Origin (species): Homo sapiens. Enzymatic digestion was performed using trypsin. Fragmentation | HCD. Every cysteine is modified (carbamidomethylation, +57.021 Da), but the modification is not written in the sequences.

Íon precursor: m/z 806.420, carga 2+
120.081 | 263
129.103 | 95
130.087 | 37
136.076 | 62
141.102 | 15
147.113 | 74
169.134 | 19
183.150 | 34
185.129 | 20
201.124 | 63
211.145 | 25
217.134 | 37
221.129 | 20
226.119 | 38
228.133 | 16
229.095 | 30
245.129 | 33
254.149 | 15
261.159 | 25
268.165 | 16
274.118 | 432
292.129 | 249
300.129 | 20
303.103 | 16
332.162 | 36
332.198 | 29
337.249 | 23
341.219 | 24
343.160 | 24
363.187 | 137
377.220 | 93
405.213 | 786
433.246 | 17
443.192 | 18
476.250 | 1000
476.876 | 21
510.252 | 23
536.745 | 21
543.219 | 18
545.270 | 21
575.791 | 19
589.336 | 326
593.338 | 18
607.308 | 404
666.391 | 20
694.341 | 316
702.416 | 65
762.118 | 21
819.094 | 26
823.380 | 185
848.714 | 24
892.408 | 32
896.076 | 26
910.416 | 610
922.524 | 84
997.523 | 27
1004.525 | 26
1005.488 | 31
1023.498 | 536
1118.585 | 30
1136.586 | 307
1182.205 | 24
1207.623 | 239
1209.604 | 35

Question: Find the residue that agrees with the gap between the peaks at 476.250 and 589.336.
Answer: Here the gap is 113.086, a match for leucine or isoleucine (L/I) with its residue mass of 113.084.

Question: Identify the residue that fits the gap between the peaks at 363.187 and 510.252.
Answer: gap=147.065; residue=phenylalanine (F); residue mass=147.068

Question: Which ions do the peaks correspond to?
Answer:
| m/z | ion |
|---|---|
| 147.113 | y1 +K |
| 363.187 | y3 +SE |
| 510.252 | y4 +F |
| 607.308 | y5 +P |
| 694.341 | y6 +S |
| 823.380 | y7 +E |
| 910.416 | y8 +S |
| 1023.498 | y9 +L |
| 1136.586 | y10 +I |
| 1207.623 | y11 +A |
| 292.129 | b2 +(carb)-TF |
| 405.213 | b3 +L |
| 476.250 | b4 +A |
| 589.336 | b5 +I |
| 702.416 | b6 +L |
| 129.103 | y1-H2O |
| 130.087 | y1-NH3 |
| 892.408 | y8-H2O |
| 1005.488 | y9-H2O |
| 274.118 | b2-H2O |
| 377.220 | a3 |
| 185.129 | internal LA |
| 201.124 | internal LS |
| 217.134 | internal PF-CO |
| 245.129 | internal PF |
| 261.159 | internal FL |
| 332.162 | internal SPF |
| 332.198 | internal FLA |
| 120.081 | F immonium |

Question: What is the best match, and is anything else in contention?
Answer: (carb)-TFLAILSESPFSEK
Estimated confidence: high

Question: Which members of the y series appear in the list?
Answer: y1, y3, y4, y5, y6, y7, y8, y9, y10 and y11.